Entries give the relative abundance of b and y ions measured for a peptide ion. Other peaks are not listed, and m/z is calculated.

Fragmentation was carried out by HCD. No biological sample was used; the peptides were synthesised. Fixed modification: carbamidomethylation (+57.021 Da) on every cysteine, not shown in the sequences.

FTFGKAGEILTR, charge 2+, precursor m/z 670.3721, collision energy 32
175.1190 <20> "y1"
249.1234 <22> "b2"
276.1666 <5> "y2"
389.2507 <5> "y3"
444.2691 <13> "y8 2+"
453.2133 <4> "b4"
472.7798 <19> "y9 2+"
502.3347 <14> "y4"
546.3140 <32> "y10 2+"
581.3082 <3> "b5"
596.8379 <18> "y11 2+"
631.3774 <5> "y5"
652.3453 <10> "b6"
688.3988 <52> "y6"
759.4359 <100> "y7"
838.4094 <2> "b8"
887.5309 <18> "y8"
944.5524 <55> "y9"
951.4935 <2> "b9"
1091.6207 <35> "y10"
1192.6685 <2> "y11"

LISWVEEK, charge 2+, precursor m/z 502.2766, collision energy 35
147.1128 <45> "y1"
227.1754 <33> "b2"
276.1554 <21> "y2"
389.1925 <7> "y6 2+"
405.1980 <18> "y3"
504.2664 <30> "y4"
777.3777 <100> "y6"
890.4618 <18> "y7"

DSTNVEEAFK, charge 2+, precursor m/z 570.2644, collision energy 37
147.1128 <100> "y1"
203.0663 <35> "b2"
294.1812 <71> "y2"
365.2183 <70> "y3"
494.2609 <52> "y4"
623.3035 <95> "y5"
722.3719 <61> "y6"
836.4149 <42> "y7"
937.4625 <17> "y8"

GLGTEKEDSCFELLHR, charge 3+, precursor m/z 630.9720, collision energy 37
156.5926 <5> "y2 2+"
171.1128 <39> "b2"
175.1190 <100> "y1"
228.1343 <10> "b3"
312.1779 <39> "y2"
425.2619 <69> "y3"
538.3460 <76> "y4"
667.3886 <77> "y5"
717.3457 <14> "y11 2+"
814.4570 <45> "y6"
830.3890 <9> "b8"
832.3909 <5> "y13 2+"
860.9016 <8> "y14 2+"
917.4211 <10> "b9"
974.4877 <15> "y7"
1061.5197 <20> "y8"
1176.5466 <21> "y9"
1305.5892 <20> "y10"

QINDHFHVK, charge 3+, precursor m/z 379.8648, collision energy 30
147.1128 <100> "y1"
246.1812 <47> "y2"
334.1874 <56> "y5 2+"
383.2401 <39> "y3"
391.7008 <25> "y6 2+"
446.7067 <5> "b7 2+"
448.7223 <54> "y7 2+"
496.2408 <11> "b8 2+"
505.2643 <5> "y8 2+"
530.3085 <59> "y4"
667.3674 <17> "y5"
782.3944 <11> "y6"
896.4373 <8> "y7"

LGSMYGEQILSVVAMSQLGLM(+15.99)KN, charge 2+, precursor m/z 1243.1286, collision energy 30
171.1128 <18> "b2"
258.1448 <66> "b3"
261.1557 <48> "y2"
389.1853 <30> "b4"
408.1911 <54> "y3"
521.2752 <22> "y4"
578.2966 <100> "y5"
604.3123 <37> "y11 2+"
691.3807 <67> "y6"
697.3625 <16> "y13 2+"
738.3127 <27> "b7"
866.3713 <62> "b8"
906.4713 <70> "y8"
979.4553 <74> "b9"
1037.5118 <55> "y9"
1092.5394 <40> "b10"
1108.5490 <74> "y10"
1207.6173 <82> "y11"
1306.6858 <34> "y12"
1377.7083 <19> "b13"
1393.7178 <75> "y13"
1506.8019 <67> "y14"